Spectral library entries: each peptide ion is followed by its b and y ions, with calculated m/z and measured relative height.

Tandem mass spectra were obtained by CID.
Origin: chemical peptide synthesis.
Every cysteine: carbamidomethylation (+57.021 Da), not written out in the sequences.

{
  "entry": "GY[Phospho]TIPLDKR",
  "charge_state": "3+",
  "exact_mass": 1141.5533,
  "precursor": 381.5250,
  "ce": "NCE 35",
  "x": [152.111, 175.119, 209.624, 266.166, 301.058, 303.214, 314.692, 371.235, 402.106, 418.241, 421.758, 515.190, 531.325, 543.273, 612.243, 628.378],
  "RelativeIntensity": [30, 140, 30, 30, 420, 230, 999, 140, 160, 410, 190, 340, 160, 120, 60, 160],
  "ann": ["y2++", "y1", "y3++", "y4++", "b2", "y2", "y5++", "y6++", "b3", "y3", "y7++", "b4", "y4", "y8++", "b5", "y5"]
}

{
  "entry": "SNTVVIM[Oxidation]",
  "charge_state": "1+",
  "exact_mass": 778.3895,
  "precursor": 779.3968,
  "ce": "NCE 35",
  "x": [279.137, 303.130, 378.206, 402.198, 477.274, 501.267, 578.322, 614.351],
  "RelativeIntensity": [230, 20, 400, 150, 50, 539, 200, 999],
  "ann": ["y2", "b3", "y3", "b4", "y4", "b5", "y5", "b6"]
}

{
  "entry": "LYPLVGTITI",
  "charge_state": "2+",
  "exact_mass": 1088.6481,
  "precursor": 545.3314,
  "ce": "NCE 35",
  "x": [233.150, 277.155, 346.234, 374.207, 447.281, 487.292, 504.303, 586.360, 603.371, 643.381, 716.455, 744.429, 813.508, 857.513, 958.561],
  "RelativeIntensity": [100, 40, 50, 30, 110, 150, 809, 999, 240, 90, 30, 80, 50, 90, 80],
  "ann": ["y2", "b2", "y3", "b3", "y4", "b4", "y5", "b5", "y6", "b6", "y7", "b7", "y8", "b8", "b9"]
}

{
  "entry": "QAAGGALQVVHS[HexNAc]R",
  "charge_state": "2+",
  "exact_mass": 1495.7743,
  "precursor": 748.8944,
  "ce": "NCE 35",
  "x": [271.140, 328.162, 385.183, 456.220, 464.746, 465.230, 516.783, 521.288, 556.807, 569.304, 585.317, 602.289, 613.828, 649.347, 661.839, 684.865, 697.363, 701.358, 796.431, 800.426, 895.500, 928.485, 1032.558, 1041.569, 1112.606, 1169.627, 1226.649, 1297.686],
  "RelativeIntensity": [50, 60, 999, 629, 40, 330, 10, 30, 20, 150, 70, 599, 160, 619, 140, 410, 170, 250, 220, 180, 360, 220, 310, 250, 90, 50, 130, 60],
  "ann": ["b3", "b4", "b5", "b6", "y6++", "y2", "b11++", "y7++", "y8++", "b7", "y9++", "y3", "y10++", "y11++", "b12++", "y12++", "b8", "y4", "b9", "y5", "b10", "y6", "b11", "y7", "y8", "y9", "y10", "y11"]
}

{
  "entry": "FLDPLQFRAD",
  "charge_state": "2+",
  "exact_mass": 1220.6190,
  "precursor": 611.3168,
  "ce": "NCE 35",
  "x": [261.160, 361.183, 375.201, 376.187, 423.727, 473.239, 481.241, 508.251, 509.279, 537.783, 544.798, 586.324, 636.310, 714.382, 749.394, 846.447, 861.451, 961.474, 1017.552],
  "RelativeIntensity": [180, 80, 20, 430, 200, 20, 320, 270, 160, 60, 150, 70, 130, 170, 30, 999, 70, 739, 40],
  "ann": ["b2", "y3", "y6++", "b3", "y7++", "b4", "y8++", "y4", "b8++", "y9++", "b9++", "b5", "y5", "b6", "y6", "y7", "b7", "y8", "b8"]
}

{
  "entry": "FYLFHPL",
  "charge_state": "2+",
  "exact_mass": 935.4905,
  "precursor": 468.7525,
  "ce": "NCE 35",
  "x": [229.155, 311.139, 354.679, 366.214, 395.218, 424.223, 513.282, 571.292, 626.366, 708.350, 789.429],
  "RelativeIntensity": [40, 490, 20, 40, 20, 130, 250, 20, 999, 30, 50],
  "ann": ["y2", "b2", "b5++", "y3", "y6++", "b3", "y4", "b4", "y5", "b5", "y6"]
}

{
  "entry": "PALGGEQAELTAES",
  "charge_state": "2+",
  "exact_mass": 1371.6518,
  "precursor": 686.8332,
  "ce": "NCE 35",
  "x": [235.092, 282.181, 306.130, 339.203, 407.177, 520.261, 525.267, 649.304, 653.325, 720.341, 724.362, 848.400, 853.405, 966.489, 977.442, 1034.464, 1067.537, 1091.485, 1138.574],
  "RelativeIntensity": [106, 64, 106, 43, 276, 361, 468, 276, 255, 85, 255, 64, 617, 999, 21, 21, 680, 43, 595],
  "ann": ["y2", "b3", "y3", "b4", "y4", "y5", "b6", "y6", "b7", "y7", "b8", "y8", "b9", "b10", "y9", "y10", "b11", "y11", "b12"]
}

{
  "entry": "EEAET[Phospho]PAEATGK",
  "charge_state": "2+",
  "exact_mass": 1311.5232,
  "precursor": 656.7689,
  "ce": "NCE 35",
  "x": [204.134, 259.092, 305.182, 330.130, 376.219, 427.686, 459.172, 492.208, 505.262, 527.726, 576.299, 592.248, 640.186, 673.352, 808.276, 854.366, 937.319, 983.408, 1008.356, 1054.445, 1109.403, 1166.425],
  "RelativeIntensity": [110, 70, 260, 40, 589, 20, 70, 160, 280, 599, 100, 90, 160, 999, 20, 909, 50, 90, 30, 220, 40, 30],
  "ann": ["y2", "b2", "y3", "b3", "y4", "y8++", "b4", "y9++", "y5", "y10++", "y6", "y11++", "b5", "y7", "b7", "y8", "b8", "y9", "b9", "y10", "b10", "b11"]
}